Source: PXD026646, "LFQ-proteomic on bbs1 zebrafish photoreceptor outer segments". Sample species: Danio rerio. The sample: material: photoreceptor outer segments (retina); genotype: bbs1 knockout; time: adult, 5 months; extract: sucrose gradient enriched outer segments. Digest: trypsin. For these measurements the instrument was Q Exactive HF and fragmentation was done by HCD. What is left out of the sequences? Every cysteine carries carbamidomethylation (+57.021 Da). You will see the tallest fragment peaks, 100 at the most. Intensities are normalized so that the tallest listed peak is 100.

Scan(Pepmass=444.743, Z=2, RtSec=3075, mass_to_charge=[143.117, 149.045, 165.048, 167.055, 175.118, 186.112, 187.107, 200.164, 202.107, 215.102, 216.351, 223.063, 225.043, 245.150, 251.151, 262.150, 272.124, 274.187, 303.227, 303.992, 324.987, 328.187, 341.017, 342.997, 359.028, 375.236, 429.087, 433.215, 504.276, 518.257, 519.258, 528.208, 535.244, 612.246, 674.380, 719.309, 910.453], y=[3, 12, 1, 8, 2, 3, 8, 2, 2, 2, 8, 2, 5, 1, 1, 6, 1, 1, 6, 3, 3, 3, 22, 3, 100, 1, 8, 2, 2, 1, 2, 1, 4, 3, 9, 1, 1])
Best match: DVGLESLR
Estimated confidence: strong, 90%
Matched intensity: 10%
Cleavages seen: 5 of 7
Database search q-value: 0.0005
Precursor neutral mass: 887.471 Da
Order taken from the database: D1-V2, S6-L7
Peaks accounted for: y1 (175.118) | y3 (375.236) | y4 (504.276) | y6 (674.380) | b2 (215.102) | b3 (272.124) | a2 (187.107)